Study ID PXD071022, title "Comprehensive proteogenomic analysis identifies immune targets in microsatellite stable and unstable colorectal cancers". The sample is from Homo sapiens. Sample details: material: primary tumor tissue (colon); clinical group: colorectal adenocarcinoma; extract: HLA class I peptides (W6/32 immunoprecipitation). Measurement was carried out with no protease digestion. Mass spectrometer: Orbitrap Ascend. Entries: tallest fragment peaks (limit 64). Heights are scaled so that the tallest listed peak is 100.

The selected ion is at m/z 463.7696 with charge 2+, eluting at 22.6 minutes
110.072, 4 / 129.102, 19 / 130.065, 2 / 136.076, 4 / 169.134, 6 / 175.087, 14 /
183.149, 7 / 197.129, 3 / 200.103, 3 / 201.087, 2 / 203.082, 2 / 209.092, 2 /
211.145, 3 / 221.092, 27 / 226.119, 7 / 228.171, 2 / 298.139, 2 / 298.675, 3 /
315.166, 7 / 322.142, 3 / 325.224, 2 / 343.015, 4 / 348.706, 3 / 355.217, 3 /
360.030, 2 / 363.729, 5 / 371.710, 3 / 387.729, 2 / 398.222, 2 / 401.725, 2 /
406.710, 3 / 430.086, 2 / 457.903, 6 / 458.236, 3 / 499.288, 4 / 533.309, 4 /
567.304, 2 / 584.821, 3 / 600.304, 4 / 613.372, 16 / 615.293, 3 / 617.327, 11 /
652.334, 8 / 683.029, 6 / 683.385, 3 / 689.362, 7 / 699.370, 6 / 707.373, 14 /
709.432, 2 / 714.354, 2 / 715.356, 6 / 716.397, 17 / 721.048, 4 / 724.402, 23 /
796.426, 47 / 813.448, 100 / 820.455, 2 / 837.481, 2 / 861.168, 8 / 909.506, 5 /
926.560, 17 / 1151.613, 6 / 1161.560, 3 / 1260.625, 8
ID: IPVKSSPQA, probability 0.99
Elemental formula: C41H71N11O13
Monoisotopic mass: 925.5233 Da
Intensity explained: 48%
Cleavages seen: 6 of 8
Protein match: Activity-dependent neuroprotector homeobox protein (ADNP, Q9H2P0)
Residues: 603-611
Species: Homo sapiens
Annotated peaks: y3 315.166, y6 617.327, y7 716.397, y8 813.448, b2 211.145, b7 709.432, b7^2+ 355.217, b8 837.481, y2-H2O 200.103, y2-NH3 201.087, y3-NH3 298.139, y6-NH3 600.304, y7-NH3 699.370, y8-NH3 796.426, y8-H2O^2+ 398.222, b8-NH3 820.455, a2 183.149, internal PV-CO 169.134, internal PV 197.129, internal PQ 226.119, internal VK 228.171, internal PVK 325.224, internal PVKSS 499.288